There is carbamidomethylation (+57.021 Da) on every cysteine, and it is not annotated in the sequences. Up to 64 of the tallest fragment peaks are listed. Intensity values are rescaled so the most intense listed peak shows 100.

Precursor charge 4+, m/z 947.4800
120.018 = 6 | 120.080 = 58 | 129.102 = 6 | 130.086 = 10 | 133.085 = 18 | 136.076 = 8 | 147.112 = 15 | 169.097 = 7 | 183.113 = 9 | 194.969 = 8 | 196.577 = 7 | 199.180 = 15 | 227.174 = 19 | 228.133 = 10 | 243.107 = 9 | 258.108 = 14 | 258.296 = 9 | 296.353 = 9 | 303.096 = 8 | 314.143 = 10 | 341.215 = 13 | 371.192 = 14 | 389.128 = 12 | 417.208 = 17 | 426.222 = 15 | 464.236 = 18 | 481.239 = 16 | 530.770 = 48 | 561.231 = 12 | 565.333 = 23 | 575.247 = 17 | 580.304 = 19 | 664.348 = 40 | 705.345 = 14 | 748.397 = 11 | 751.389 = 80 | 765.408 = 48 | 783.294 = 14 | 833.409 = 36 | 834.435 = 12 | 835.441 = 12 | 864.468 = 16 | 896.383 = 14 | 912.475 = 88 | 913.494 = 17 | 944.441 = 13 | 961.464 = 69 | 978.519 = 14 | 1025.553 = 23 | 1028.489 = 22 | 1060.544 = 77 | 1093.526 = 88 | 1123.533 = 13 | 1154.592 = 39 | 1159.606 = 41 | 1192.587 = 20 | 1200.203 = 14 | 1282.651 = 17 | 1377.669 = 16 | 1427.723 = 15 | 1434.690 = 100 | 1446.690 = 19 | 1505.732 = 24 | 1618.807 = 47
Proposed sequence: VGASNYLQQVVSTFSDMNIILAGGQVDNLSSLTSEK isolated at M+1
Estimated confidence: 0.80
Also possible: VGASNYLQQVVSTFSDMN[Deamidated]IILAGGQVDNLSSLTSEK (0.05)
Species: Homo sapiens
What each peak is, taking the likeliest candidate:
120.018 = 6 n/a | 120.080 = 58 imm F | 129.102 = 6 a_2 | 130.086 = 10 y_1-NH3 | 133.085 = 18 n/a | 136.076 = 8 imm Y | 147.112 = 15 y_1 | 169.097 = 7 n/a | 183.113 = 9 n/a | 194.969 = 8 n/a | 196.577 = 7 n/a | 199.180 = 15 int II-CO | 227.174 = 19 int II | 228.133 = 10 b_3 | 243.107 = 9 int GGQ | 258.108 = 14 n/a | 258.296 = 9 n/a | 296.353 = 9 n/a | 303.096 = 8 n/a | 314.143 = 10 int AGGQ | 341.215 = 13 int NII | 371.192 = 14 n/a | 389.128 = 12 n/a | 417.208 = 17 n/a | 426.222 = 15 n/a | 464.236 = 18 y_4 | 481.239 = 16 y_9-NH3(2+) | 530.770 = 48 n/a | 561.231 = 12 n/a | 565.333 = 23 n/a | 575.247 = 17 b_6-NH3 | 580.304 = 19 n/a | 664.348 = 40 y_6 | 705.345 = 14 b_7 | 748.397 = 11 n/a | 751.389 = 80 y_7 | 765.408 = 48 n/a | 783.294 = 14 n/a | 833.409 = 36 b_8 | 834.435 = 12 n/a | 835.441 = 12 n/a | 864.468 = 16 y_8 | 896.383 = 14 n/a | 912.475 = 88 n/a | 913.494 = 17 n/a | 944.441 = 13 b_9-NH3 | 961.464 = 69 b_9 | 978.519 = 14 y_9 | 1025.553 = 23 n/a | 1028.489 = 22 n/a | 1060.544 = 77 b_10 | 1093.526 = 88 y_10 | 1123.533 = 13 n/a | 1154.592 = 39 n/a | 1159.606 = 41 b_11 | 1192.587 = 20 y_11 | 1200.203 = 14 n/a | 1282.651 = 17 n/a | 1377.669 = 16 y_13 | 1427.723 = 15 n/a | 1434.690 = 100 y_14 | 1446.690 = 19 n/a | 1505.732 = 24 y_15 | 1618.807 = 47 y_16

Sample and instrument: The sample originates from Homo sapiens. Sample conditions: run type: fraction series; strain: HEK293; material: cells; dose: 1 mg peptide; fraction: 02. The digestion used trypsin. Acquired with HCD fragmentation.